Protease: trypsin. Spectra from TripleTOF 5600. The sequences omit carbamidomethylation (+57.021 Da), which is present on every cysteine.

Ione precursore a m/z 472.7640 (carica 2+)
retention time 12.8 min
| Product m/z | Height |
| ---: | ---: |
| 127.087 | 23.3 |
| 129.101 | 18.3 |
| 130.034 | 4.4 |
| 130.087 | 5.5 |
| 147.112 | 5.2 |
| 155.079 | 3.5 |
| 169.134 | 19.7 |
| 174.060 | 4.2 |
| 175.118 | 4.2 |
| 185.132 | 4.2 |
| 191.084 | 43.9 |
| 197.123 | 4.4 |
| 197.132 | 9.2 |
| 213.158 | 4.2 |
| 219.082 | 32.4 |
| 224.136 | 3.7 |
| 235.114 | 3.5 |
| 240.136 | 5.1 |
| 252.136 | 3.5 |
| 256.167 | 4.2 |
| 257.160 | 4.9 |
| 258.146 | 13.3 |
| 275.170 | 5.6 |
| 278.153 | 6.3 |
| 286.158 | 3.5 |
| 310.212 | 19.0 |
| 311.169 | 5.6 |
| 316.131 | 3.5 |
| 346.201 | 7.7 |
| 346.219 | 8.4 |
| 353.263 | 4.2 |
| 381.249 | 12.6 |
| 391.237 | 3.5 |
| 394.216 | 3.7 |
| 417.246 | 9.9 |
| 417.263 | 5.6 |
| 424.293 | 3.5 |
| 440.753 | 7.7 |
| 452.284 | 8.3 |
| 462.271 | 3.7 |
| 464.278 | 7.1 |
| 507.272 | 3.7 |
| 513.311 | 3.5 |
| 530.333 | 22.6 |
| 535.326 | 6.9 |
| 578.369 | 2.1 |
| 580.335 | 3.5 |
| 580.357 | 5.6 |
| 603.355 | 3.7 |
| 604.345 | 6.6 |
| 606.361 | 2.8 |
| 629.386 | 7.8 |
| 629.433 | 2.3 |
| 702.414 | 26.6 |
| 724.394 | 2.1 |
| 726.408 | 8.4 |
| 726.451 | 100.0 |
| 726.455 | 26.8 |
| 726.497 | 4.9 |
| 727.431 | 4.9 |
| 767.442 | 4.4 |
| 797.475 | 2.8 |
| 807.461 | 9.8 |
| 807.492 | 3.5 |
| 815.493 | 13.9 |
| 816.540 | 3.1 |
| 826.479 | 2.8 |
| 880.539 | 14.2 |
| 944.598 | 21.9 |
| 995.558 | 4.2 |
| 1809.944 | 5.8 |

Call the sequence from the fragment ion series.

From precursor m/z 472.7640 and charge 2+, the neutral mass comes to 943.513 Da.

y ladder as read from the C-terminus, with water plus a proton (19.018) as the base:
y1 147.112: +128.094 = K
y2 275.170: +128.058 = Q
y4 417.246: +142.076 = possibly A + A
y5 530.333: +113.087 = L/I
y6 629.386: +99.053 = V
y7 726.451: +97.065 = P
y8 797.475: +71.024 = A
Step from the final y ion to the whole peptide (MH+): 147.05 = M(+15.99)

Here is the b series, read from the N-terminus and starting from a proton (1.007):
b2 219.082: +218.075 = a gap, perhaps A + M(+15.99), or M + S
b3 316.131: +97.049 = P

What the steps support is M[Oxidation]APVL[142.076 Da]QK; they leave the rest open. Leu and Ile weigh the same, so both are written L.

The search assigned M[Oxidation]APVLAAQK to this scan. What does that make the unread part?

142.076: AA, 142.074 by calculation
Total: 943.516 Da calculated, 943.513 Da from the precursor.

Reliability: high
Fragment ions:
726.451  y7
191.084  a2
219.082  b2
530.333  y5
310.212  PVL internal
129.101  y1-H2O
258.146  y2-NH3
381.249  APVL internal
417.246  y4
452.284  PVLAA internal
629.386  y6
275.170  y2
130.087  y1-NH3
147.112  y1
257.160  y5-NH3 2+
256.167  LAA internal
513.311  y5-NH3
155.079  b2-CH4SO
316.131  b3
797.475  y8
606.361  b7-CH4SO